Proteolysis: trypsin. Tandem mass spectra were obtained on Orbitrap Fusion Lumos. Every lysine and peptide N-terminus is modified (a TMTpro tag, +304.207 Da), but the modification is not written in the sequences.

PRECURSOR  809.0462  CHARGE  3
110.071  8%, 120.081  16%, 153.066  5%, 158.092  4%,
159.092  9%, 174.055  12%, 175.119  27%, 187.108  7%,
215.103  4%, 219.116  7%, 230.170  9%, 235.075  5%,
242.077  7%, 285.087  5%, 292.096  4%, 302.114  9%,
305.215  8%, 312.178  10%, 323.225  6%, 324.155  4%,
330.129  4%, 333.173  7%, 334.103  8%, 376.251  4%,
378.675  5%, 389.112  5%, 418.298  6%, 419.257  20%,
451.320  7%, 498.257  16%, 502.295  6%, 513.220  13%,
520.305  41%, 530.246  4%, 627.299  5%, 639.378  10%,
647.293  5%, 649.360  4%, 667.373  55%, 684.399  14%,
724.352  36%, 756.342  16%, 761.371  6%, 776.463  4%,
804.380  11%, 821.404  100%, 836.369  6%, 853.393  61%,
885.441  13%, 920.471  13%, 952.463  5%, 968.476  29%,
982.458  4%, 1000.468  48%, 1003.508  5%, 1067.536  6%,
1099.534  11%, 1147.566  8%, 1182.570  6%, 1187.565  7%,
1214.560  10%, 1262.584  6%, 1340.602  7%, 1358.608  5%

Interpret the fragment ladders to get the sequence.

Precursor m/z = 809.0462, charge = 3+, neutral mass = 2424.117 Da.

The y ions, taken from the C-terminus, build up from water plus a proton (19.018):
y1 175.119: +156.101 = R
y2 312.178: +137.059 = H
y3 498.257: +186.079 = W
y4 627.299: +129.042 = E
y5 724.352: +97.053 = P
y6 821.404: +97.052 = P
y7 920.471: +99.067 = V
What remains between the final y ion and the whole peptide (MH+)? 1504.65 = a gap of unknown composition

Start at 1.007 (a proton) and follow the b series from the N-terminus:
b1 419.257: +418.250 = N with the terminal +304.21
b2 520.305: +101.048 = T
b3 667.373: +147.068 = F
b(n) 885.441: +218.068 = a gap that may be A + M(+15.99), or M + S (this step gives no order)
b(n) 1000.468: +115.027 = D
b(n) 1099.534: +99.066 = V
b(n) 1214.560: +115.026 = D
b(n) 1358.608: +144.048 = a gap that may be G + S (this step gives no order)

b 1358.608 plus y 920.471 differs from the neutral mass plus two protons by 147.05 = M(+15.99)

These steps get as far as NTF{218.068}DVD{144.048}M[Oxidation]VPPEWHR, leaving the gaps open.

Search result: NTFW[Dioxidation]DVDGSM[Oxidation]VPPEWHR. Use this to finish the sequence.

The gap of 218.068 is W[Dioxidation], calculated 218.069.
The gap of 144.048 is GS, calculated 144.053.
Calculated mass 2424.113 Da; observed 2424.117 Da.

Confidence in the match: high, 90%
Peak annotations:
  175.119 y1+
  312.178 y2+
  498.257 y3+
  627.299 y4+
  724.352 y5+
  821.404 y6+
  920.471 y7+
  419.257 b1+
  520.305 b2+
  667.373 b3+
  885.441 b4+
  1000.468 b5+
  1099.534 b6+
  1214.560 b7+
  1358.608 b9+
  158.092 y1-NH3+
  804.380 y6-NH3+
  1003.508 y8-CH4SO+
  1147.566 y10-CH4SO+
  1262.584 y11-CH4SO+
  502.295 b2-H2O+
  649.360 b3-H2O+
  982.458 b5-H2O+
  1340.602 b9-H2O+
  639.378 a3+
  187.108 internal-DV-CO
  215.103 internal-DV
  235.075 internal-SM[Oxidation]
  292.096 internal-GSM[Oxidation]
  324.155 internal-PPE
  330.129 internal-DVD
  334.103 internal-W[Dioxidation]D
  647.293 internal-PPEWH
  110.071 imm H
  120.081 imm F
  159.092 imm W
  305.215 intact tag